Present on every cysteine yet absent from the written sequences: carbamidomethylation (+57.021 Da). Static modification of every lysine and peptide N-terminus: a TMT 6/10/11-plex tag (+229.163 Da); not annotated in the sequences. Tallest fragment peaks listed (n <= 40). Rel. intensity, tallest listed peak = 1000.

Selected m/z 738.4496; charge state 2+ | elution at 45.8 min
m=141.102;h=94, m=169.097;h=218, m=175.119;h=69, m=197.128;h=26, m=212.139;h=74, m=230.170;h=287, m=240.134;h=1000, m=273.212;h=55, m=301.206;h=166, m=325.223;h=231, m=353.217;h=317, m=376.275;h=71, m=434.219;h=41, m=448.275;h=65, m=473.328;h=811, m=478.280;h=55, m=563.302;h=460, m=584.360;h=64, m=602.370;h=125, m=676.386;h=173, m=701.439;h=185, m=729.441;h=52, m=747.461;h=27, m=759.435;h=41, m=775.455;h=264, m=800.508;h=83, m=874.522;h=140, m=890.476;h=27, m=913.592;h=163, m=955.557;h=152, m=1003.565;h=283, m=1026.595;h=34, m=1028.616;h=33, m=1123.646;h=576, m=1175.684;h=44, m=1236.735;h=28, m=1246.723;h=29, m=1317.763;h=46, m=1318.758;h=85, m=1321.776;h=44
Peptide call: AFDLVVEPK
Certainty: 99%
Could also be: none found
Modified residues: only the fixed ones
Precursor error: +3.1 ppm
Cleavages seen: 8 of 8
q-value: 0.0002
Protein: Lysine--tRNA ligase (lysS, A0ABX6NL36)
Organism: Oceanidesulfovibrio marinus
Residues the ladder does not order: none
Annotation:
230.170  whole tag
273.212  a1
301.206  b1
376.275  y1
448.275  b2
473.328  y2
563.302  b3
584.360  y3-H2O
602.370  y3
676.386  b4
701.439  y4
729.441  parent-H2O²⁺
747.461  a5
775.455  b5
800.508  y5
874.522  b6
913.592  y6
1003.565  b7
1028.616  y7
1175.684  y8

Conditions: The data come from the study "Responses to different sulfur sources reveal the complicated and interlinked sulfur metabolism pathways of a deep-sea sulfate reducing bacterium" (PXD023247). Sample organism: Oceanidesulfovibrio marinus. A sulfate-reducing bacterium isolated from deep-sea cold seep sediment was grown in sulfate-reducing medium with different added sulfur sources (sulfate, thiosulfate, sulfite, sulfide) or incubated in situ at a cold seep versus the laboratory, and its proteome was compared by TMT-labelled quantitative proteomics. The runs are high-pH reverse-phase fractions of a pooled TMT-labelled peptide mixture. Sample conditions: run type: fraction series; strain: CS1; material: cells. Protease used: trypsin. Fragmentation: HCD; instrument: Q Exactive Plus.